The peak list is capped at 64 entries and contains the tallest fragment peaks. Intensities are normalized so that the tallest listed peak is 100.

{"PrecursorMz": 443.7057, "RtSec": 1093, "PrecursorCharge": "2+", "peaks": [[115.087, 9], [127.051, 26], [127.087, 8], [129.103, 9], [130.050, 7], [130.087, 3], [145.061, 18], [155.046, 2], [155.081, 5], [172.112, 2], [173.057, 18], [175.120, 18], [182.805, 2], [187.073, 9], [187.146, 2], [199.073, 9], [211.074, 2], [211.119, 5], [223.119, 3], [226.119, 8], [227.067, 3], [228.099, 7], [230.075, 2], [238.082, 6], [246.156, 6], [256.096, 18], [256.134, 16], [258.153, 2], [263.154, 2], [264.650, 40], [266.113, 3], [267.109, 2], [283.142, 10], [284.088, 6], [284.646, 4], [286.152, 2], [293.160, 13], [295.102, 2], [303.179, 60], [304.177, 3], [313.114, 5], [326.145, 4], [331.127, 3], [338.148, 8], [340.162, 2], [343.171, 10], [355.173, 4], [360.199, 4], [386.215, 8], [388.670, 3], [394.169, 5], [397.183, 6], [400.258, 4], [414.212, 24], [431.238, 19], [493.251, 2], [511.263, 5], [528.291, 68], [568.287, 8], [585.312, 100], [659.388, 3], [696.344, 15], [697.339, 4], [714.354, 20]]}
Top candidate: EGDGPGAAGR (0.65); else EGDGGPAAGR (0.10)
Neutral mass: 885.397 Da
Fragment annotation under the best match: 175.120: y1 | 303.179: y3 | 431.238: y5 | 528.291: y6 | 264.650: y6++ | 585.312: y7 | 293.160: y7++ | 187.073: b2 | 286.152: y3-NH3 | 414.212: y5-NH3 | 511.263: y6-NH3 | 256.134: y6-NH3++ | 568.287: y7-NH3 | 284.646: y7-NH3++ | 284.088: b3-H2O | 127.087: int(GP-CO) | 145.061: int(GD-CO) | 155.081: int(GP) | 173.057: int(GD) | 226.119: int(PGA) | 283.142: int(GPGA)

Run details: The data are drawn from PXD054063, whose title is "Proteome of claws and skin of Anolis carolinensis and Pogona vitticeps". The study's record names Anolis carolinensis and Pogona vitticeps. The sample: material: back skin. Enzyme: trypsin. For these measurements the instrument was Orbitrap Exploris 480 and fragmentation was done by HCD.